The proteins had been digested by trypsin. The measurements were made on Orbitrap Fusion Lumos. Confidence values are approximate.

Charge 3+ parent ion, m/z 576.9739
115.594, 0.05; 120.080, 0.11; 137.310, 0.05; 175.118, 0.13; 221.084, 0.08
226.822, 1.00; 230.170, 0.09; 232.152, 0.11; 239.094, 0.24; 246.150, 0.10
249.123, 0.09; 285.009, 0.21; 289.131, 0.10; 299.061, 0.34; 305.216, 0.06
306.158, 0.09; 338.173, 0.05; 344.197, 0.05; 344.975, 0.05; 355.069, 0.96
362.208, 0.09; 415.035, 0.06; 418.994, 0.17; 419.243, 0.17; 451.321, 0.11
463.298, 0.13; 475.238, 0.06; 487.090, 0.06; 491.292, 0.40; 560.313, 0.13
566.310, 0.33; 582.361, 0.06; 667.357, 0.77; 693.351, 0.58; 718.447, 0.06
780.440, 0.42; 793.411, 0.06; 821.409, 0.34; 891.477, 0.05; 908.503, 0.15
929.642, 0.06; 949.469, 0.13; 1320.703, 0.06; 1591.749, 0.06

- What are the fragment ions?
  175.118 y1
306.158 y2
419.243 y3
566.310 y4
667.357 y5
780.440 y6
908.503 y7
491.292 b1
693.351 b3
821.409 b4
949.469 b5
289.131 y2-NH3
891.477 y7-NH3
560.313 b2-H2O
463.298 a1
793.411 a4
249.123 internal TF
344.197 internal LTF-H2O
362.208 internal LTF
120.080 imm. F
305.216 tag ion

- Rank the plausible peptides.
  [TMTpro]-WSDQQLTFLMR
Conf.: confident, 99%

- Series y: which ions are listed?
  y1, y2, y3, y4, y5, y6 and y7.